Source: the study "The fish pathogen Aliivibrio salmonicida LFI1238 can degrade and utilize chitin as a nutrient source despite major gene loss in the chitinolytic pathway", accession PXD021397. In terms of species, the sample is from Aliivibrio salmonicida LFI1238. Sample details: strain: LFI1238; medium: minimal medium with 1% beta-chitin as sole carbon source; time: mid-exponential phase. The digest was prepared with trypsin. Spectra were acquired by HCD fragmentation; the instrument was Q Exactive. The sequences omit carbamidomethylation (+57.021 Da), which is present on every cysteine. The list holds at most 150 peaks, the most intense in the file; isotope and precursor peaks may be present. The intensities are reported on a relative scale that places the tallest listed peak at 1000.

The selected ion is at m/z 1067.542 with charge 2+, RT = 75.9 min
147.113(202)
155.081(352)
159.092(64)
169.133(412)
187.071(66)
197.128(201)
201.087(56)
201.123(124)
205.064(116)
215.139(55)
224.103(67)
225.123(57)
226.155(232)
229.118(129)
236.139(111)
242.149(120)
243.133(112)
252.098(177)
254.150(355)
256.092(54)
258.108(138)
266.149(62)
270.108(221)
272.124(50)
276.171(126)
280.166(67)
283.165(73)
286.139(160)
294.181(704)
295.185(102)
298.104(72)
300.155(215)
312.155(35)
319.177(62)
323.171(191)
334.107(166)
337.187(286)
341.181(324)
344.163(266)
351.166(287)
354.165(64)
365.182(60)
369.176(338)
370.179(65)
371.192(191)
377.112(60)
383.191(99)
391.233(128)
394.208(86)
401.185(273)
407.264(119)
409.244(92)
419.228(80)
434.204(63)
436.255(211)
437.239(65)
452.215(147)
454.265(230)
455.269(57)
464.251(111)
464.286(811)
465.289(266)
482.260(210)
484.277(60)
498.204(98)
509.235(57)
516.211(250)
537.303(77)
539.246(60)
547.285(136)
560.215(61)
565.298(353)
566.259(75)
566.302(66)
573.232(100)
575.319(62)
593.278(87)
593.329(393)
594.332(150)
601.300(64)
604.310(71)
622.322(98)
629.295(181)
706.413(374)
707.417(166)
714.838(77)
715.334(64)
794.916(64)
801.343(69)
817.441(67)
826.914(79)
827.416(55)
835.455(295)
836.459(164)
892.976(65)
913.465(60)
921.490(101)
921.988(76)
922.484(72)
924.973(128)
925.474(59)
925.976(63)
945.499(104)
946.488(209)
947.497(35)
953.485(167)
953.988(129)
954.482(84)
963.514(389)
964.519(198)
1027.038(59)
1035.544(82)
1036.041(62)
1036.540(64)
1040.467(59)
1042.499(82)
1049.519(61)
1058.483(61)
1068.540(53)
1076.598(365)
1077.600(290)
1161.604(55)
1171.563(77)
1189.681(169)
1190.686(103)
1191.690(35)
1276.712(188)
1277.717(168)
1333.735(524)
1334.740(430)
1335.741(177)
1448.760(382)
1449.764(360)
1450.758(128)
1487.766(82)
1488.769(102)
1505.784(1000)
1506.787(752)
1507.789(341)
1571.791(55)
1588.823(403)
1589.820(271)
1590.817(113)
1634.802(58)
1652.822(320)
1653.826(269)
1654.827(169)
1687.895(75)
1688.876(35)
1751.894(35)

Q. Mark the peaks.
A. 147.11 (y1) | 294.18 (y2) | 407.26 (y3) | 464.29 (y4) | 593.33 (y5) | 706.41 (y6) | 835.46 (y7) | 963.51 (y8) | 1076.60 (y9) | 1189.68 (y10) | 1276.71 (y11) | 1333.74 (y12) | 1448.76 (y13) | 1505.78 (y14) | 1652.82 (y15) | 826.91 (y15 2+) | 1751.89 (y16) | 924.97 (y17 2+) | 953.49 (y18 2+) | 229.12 (b2) | 286.14 (b3) | 383.19 (b4) | 482.26 (b5) | 629.30 (b6) | 801.34 (b8) | 1058.48 (b11) | 1171.56 (b12) | 276.17 (y2-H2O) | 575.32 (y5-H2O) | 817.44 (y7-H2O) | 945.50 (y8-H2O) | 946.49 (y8-NH3) | 1487.77 (y14-H2O) | 1488.77 (y14-NH3) | 1588.82 (y15-CH4SO) | 1634.80 (y15-H2O) | 794.92 (y15-CH4SO 2+) | 1687.90 (y16-CH4SO) | 892.98 (y17-CH4SO 2+) | 921.49 (y18-CH4SO 2+) | 365.18 (b4-H2O) | 464.25 (b5-H2O) | 565.30 (b6-CH4SO) | 622.32 (b7-CH4SO) | 1040.47 (b11-H2O) | 201.12 (a2) | 454.27 (a5) | 601.30 (a6) | 1035.54 (parent-CH4SO 2+) | 155.08 (int GP) | 169.13 (int PV-CO) | 187.07 (int EG) | 197.13 (int PV) | 205.06 (int M[+15.9949]G) | 215.14 (int EL-CO) | 225.12 (int EL-H2O) | 242.15 (int IQ) | 243.13 (int EL) | 254.15 (int GPV) | 258.11 (int QE) | 270.11 (int DGP) | 300.16 (int LEG) | 344.16 (int PVM[+15.9949]) | 369.18 (int DGPV) | 371.19 (int IQE) | 377.11 (int M[+15.9949]GN[+0.9840]G) | 401.19 (int GPVM[+15.9949]) | 484.28 (int IIQE) | 516.21 (int PVM[+15.9949]GN[+0.9840]) | 573.23 (int PVM[+15.9949]GN[+0.9840]G) | 295.19 (y2 isotope) | 370.18 (int DGPV isotope) | 455.27 (a5 isotope) | 465.29 (y4 isotope) | 566.30 (b6-CH4SO isotope) | 594.33 (y5 isotope) | 707.42 (y6 isotope) | 827.42 (y15 2+ isotope) | 836.46 (y7 isotope) | 921.99 (y18-CH4SO 2+ isotope) | 922.48 (y18-CH4SO 2+ 2nd isotope) | 925.47 (y17 2+ isotope) | 925.98 (y17 2+ 2nd isotope) | 947.50 (y8-NH3 isotope) | 953.99 (y18 2+ isotope) | 954.48 (y18 2+ 2nd isotope) | 964.52 (y8 isotope) | 1036.04 (parent-CH4SO 2+ isotope) | 1036.54 (parent-CH4SO 2+ 2nd isotope) | 1077.60 (y9 isotope) | 1190.69 (y10 isotope) | 1191.69 (y10 2nd isotope) | 1277.72 (y11 isotope) | 1334.74 (y12 isotope) | 1335.74 (y12 2nd isotope) | 1449.76 (y13 isotope) | 1450.76 (y13 2nd isotope) | 1506.79 (y14 isotope) | 1507.79 (y14 2nd isotope) | 1589.82 (y15-CH4SO isotope) | 1590.82 (y15-CH4SO 2nd isotope) | 1653.83 (y15 isotope) | 1654.83 (y15 2nd isotope)

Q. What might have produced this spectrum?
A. {"LDGPVM[+15.9949]GN[+0.9840]GSIIQELEGLFK": "near certain"}